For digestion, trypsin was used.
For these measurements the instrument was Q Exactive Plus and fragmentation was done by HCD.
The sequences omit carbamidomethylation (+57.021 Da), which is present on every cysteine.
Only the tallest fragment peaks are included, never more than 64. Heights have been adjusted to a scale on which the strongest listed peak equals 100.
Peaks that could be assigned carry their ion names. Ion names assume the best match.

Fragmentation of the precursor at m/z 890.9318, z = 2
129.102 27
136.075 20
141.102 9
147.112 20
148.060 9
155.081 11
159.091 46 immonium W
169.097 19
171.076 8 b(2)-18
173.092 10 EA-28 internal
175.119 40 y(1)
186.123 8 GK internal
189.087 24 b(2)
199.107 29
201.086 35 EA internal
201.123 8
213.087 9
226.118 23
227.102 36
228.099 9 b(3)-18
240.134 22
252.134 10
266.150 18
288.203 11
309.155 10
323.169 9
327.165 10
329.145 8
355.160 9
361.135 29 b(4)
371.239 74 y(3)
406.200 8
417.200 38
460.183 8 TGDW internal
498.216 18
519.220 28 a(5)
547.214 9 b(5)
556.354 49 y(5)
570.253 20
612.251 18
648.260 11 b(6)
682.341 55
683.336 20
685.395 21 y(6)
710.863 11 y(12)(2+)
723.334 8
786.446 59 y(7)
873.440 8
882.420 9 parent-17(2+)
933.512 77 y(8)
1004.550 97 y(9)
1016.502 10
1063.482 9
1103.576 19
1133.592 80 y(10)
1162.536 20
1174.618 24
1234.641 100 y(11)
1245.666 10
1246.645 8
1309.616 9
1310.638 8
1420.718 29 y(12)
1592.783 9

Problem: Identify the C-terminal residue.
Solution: R, arginine.

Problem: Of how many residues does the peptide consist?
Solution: It contains 16 residues.

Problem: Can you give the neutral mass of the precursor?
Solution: 1779.849 Da; that is (m/z − 1.00728) times 2.

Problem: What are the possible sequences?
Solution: STGDWTEAFTEGKPVR 99%

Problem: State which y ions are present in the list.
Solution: y1, y3, y5, y6, y7, y8, y9, y10, y11 and y12.